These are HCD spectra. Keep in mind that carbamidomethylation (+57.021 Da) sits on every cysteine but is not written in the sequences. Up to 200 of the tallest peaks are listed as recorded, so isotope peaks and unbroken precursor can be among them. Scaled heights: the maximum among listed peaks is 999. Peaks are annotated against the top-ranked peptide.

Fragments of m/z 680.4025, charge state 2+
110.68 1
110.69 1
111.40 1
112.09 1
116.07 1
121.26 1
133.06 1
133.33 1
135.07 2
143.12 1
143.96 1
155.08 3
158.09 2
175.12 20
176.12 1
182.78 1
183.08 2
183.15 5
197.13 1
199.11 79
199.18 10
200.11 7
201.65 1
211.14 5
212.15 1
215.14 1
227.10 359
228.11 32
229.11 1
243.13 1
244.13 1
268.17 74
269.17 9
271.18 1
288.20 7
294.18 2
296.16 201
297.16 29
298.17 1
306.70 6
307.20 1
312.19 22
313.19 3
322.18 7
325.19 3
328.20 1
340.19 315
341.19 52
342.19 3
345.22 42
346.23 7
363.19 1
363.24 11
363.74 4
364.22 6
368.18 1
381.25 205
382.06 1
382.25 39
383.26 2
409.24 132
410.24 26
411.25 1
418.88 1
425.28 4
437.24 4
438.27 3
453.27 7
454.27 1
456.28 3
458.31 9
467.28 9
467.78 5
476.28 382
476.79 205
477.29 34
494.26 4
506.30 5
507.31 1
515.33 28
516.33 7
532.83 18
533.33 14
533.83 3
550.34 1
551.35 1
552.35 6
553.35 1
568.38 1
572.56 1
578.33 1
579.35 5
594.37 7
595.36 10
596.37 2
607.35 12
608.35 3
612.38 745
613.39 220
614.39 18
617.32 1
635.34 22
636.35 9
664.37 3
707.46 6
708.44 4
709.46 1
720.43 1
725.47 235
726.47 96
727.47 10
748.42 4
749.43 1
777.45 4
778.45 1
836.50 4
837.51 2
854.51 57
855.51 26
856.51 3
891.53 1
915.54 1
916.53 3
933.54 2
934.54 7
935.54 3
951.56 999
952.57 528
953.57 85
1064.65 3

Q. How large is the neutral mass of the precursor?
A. By the relation M = (m/z − 1.00728) × 2, M is 1358.790 Da.

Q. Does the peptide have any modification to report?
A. Yes. The peptide carries the following: cyclisation to pyroglutamate on the N-terminus.

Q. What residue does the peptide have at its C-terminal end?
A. Arginine (R)

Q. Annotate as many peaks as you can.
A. y1 175.12; y2 288.20; y3 345.22; y4 458.31; y5 515.33; y6 612.38; y6++ 306.70; y7 725.47; y7++ 363.24; y8 854.51; y9 951.56; y9++ 476.28; y10 1064.65; y10++ 532.83; b2 183.08; b3 296.16; b4 409.24; b5 506.30; b6 635.34; b7 748.42; y1-NH3 158.09; y2-NH3 271.18; y3-NH3 328.20; y6-NH3 595.36; y7-NH3 708.44; y8-H2O 836.50; y9-H2O 933.54; y9-NH3 934.54; y9-H2O++ 467.28; a2 155.08; a3 268.17; a4 381.25; a6 607.35; internal LP-CO 183.15; internal PE-CO 199.11; internal LP 211.14; internal EL-CO 215.14; internal PE 227.10; internal EL 243.13; internal LPE-H2O 322.18; internal PGLG 325.19; internal LPE 340.19; internal PELP 437.24; internal PGLGL 438.27; internal LLPE 453.27; internal PELPG 494.26; immonium R-NH3 112.09; y1 iso1 176.12; internal PE-CO iso1 200.11; internal LP iso1 212.15; internal PE iso1 228.11; internal PE iso2 229.11; a3 iso1 269.17; b3 iso1 297.16; b3 iso2 298.17; y6++ iso1 307.20; internal LPE iso1 341.19; internal LPE iso2 342.19; y3 iso1 346.23; y7++ iso1 363.74; a4 iso1 382.25; b4 iso1 410.24; b4 iso2 411.25; internal LLPE iso1 454.27; y9-H2O++ iso1 467.78; y9++ iso1 476.79; y9++ iso2 477.29; y5 iso1 516.33; y10++ iso1 533.33; y10++ iso2 533.83; y6-NH3 iso1 596.37; a6 iso1 608.35; y6 iso1 613.39; y6 iso2 614.39; b6 iso1 636.35; y7 iso1 726.47; y7 iso2 727.47; b7 iso1 749.43; y8-H2O iso1 837.51; y8 iso1 855.51; y8 iso2 856.51; y9-NH3 iso1 935.54; y9 iso1 952.57; y9 iso2 953.57

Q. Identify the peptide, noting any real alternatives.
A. {"[Gln->pyro-Glu]-QALLPELPGLGLR": 0.99}

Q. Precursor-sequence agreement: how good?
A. Theoretical m/z = 680.4034, thus error = -1.3 ppm.

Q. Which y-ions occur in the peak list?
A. y1, y2, y3, y4, y5, y6, y7, y8, y9 and y10.

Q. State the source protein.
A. Agouti-related protein (AGRP, O00253), residues 36 to 48.